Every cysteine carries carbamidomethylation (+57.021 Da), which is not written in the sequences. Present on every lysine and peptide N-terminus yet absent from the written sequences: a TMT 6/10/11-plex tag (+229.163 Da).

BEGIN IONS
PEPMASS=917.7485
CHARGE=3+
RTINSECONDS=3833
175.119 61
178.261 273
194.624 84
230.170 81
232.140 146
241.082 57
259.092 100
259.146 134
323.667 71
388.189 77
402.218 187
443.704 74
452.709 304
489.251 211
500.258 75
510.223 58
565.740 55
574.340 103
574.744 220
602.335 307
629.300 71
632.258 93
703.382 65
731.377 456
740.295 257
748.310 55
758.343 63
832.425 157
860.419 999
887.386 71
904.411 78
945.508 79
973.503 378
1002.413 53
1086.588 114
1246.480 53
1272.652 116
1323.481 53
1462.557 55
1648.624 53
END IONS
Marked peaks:
y1	175.12
y3++	194.62
tag ion	230.17
y2	232.14
internal EE-H2O	241.08
internal EE	259.09
y4++	259.15
y5++	323.67
y6++	388.19
b2	402.22
y7-H2O++	443.70
y7++	452.71
b3	489.25
y4-NH3	500.26
y8++	510.22
y9-H2O++	565.74
a4	574.34
y9++	574.74
b4	602.34
y5-NH3	629.30
y10++	632.26
a5	703.38
b5	731.38
y12++	740.30
y6-NH3	758.34
a6	832.43
b6	860.42
y7-NH3	887.39
y7	904.41
a7	945.51
b7	973.50
y8-NH3	1002.41
b8	1086.59
y10-NH3	1246.48
b10	1272.65
y12-NH3	1462.56
y14-NH3	1648.62
Top hit: GDSIEEILADSEDEDEEEERGR
Confidence: 99%
Runners-up: none
Modified residues: only the fixed ones; Theoretical neutral mass: 2750.2205 Da; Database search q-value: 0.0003; Precursor neutral mass: 2750.224 Da; Residues the ladder does not order: G1-D2, A9-D10, S11-E12

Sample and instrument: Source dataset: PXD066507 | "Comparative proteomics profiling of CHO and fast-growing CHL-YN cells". Source species: Cricetulus griseus. The study compares the proteomes of antibody-producing Chinese hamster lung (CHL-YN) cells, antibody-producing CHO-K1 cells and Chinese hamster lung tissue. The aim is to find which features of the fast-growing CHL-YN host come from the tissue and which are unique to the cell line. Biological triplicates of each group were TMT10plex-labelled, pooled and fractionated into 24 fractions, so each run holds all groups. Experimental condition: tmt channels: CHO-K1-IgG cells, CHL-YN-IgG cells, lung tissue (triplicates); fraction: 23. Protein digestion was performed with trypsin. Acquired on Orbitrap Fusion Lumos with HCD.